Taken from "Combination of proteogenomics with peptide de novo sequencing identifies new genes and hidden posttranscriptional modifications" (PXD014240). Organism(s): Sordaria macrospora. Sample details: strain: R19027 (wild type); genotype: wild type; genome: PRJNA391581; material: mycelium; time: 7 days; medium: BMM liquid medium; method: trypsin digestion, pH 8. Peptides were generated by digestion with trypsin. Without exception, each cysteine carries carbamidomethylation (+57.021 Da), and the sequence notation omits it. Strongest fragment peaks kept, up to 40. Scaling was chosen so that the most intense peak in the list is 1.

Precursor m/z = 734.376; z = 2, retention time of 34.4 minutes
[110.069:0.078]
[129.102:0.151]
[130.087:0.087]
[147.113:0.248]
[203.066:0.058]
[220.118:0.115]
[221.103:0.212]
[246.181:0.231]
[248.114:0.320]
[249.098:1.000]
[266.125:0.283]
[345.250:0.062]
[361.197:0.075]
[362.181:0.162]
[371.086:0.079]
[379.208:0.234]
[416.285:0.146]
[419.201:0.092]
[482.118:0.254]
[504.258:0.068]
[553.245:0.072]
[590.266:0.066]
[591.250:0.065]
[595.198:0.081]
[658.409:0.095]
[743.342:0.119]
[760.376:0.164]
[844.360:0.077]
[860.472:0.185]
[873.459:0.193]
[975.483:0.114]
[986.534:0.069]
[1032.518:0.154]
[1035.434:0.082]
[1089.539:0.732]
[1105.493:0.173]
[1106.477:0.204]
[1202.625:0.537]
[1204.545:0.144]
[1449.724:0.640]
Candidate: QHIGGN[Deamidated]SDLEAVVK, probability 99%
Chemical formula: C62H102N18O23
Calculated mass: 1466.7365 Da
Source protein: Glutaredoxin domain-containing protein (SMACR_03922, A0A8S9A1F4)
Location: 165-178
Organism: Sordaria macrospora
Stretches of unproven order: Q1-H2, G5-N6, S7-D8, L9-E10
Fragment matches:
* 147.113 = y1
* 246.181 = y2
* 345.250 = y3
* 416.285 = y4
* 658.409 = y6
* 860.472 = y8
* 1032.518 = y10
* 1089.539 = y11
* 1202.625 = y12
* 266.125 = b2
* 379.208 = b3
* 129.102 = y1-18
* 130.087 = y1-17
* 248.114 = b2-18
* 249.098 = b2-17
* 361.197 = b3-18
* 362.181 = b3-17
* 419.201 = b4-17
* 590.266 = b6-18
* 591.250 = b6-17
* 1035.434 = b10-17
* 1105.493 = b11-18
* 1106.477 = b11-17
* 553.245 = b11-18^2
* 203.066 = internal-N[Deamidated]S
* 110.069 = immonium H